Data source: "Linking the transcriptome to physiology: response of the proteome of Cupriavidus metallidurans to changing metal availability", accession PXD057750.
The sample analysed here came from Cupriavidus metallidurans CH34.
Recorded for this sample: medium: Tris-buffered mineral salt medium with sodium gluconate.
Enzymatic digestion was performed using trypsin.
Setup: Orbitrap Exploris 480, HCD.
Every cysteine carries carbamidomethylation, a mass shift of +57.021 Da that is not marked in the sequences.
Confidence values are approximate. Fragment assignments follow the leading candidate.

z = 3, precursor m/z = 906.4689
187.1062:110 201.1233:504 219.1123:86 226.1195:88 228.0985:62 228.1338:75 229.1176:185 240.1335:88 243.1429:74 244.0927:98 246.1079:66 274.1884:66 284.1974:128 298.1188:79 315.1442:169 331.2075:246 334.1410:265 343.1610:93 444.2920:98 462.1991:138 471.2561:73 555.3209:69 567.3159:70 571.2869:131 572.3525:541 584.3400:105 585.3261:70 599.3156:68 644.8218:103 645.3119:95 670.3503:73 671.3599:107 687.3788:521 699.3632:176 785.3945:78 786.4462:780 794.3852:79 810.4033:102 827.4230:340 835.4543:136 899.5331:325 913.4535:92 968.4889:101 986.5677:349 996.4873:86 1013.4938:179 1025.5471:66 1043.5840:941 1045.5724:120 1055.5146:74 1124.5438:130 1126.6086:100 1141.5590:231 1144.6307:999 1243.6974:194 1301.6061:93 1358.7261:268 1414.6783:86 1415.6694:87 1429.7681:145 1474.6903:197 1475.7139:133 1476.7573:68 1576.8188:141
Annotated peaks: y2 (274.1884), y3 (331.2075), y4 (444.2920), y5 (572.3525), y6 (687.3788), y7 (786.4462), y8 (899.5331), y9 (986.5677), y10 (1043.5840), y11 (1144.6307), y12 (1243.6974), y13 (1358.7261), y14 (1429.7681), y15 (1576.8188), b2 (229.1176), b3 (343.1610), b4 (471.2561), b5 (584.3400), b6 (699.3632), b7 (827.4230), b8 (1013.4938), b9 (1141.5590), b9^2+ (571.2869), b10^2+ (644.8218), b12 (1474.6903), y5-17 (555.3209), y6-17 (670.3503), y11-18 (1126.6086), y13-17^2+ (671.3599), b5-17 (567.3159), b7-17 (810.4033), b8-17 (996.4873), b9-17 (1124.5438), a2 (201.1233), int(FA) (219.1123), int(TGS-18) (228.0985), int(LN) (228.1338), int(NK) (243.1429), int(N[+0.9840]Q) (244.0927), int(TGS) (246.1079), int(QW) (315.1442), int(FAD) (334.1410), int(QFAD) (462.1991)
Call: DLNKLN[+0.9840]QWQFADVTGSLVDQLGVR
Confidence: 0.90
Chemical formula: C120H189N33O39
Calculated mass: 2716.3820 Da
Precursor error: +1.0 ppm
Share of listed intensity explained: 83%
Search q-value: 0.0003
Taxon: Cupriavidus metallidurans
Precursor neutral mass: 2716.385 Da
Order taken from the database: D1-L2, V23-R24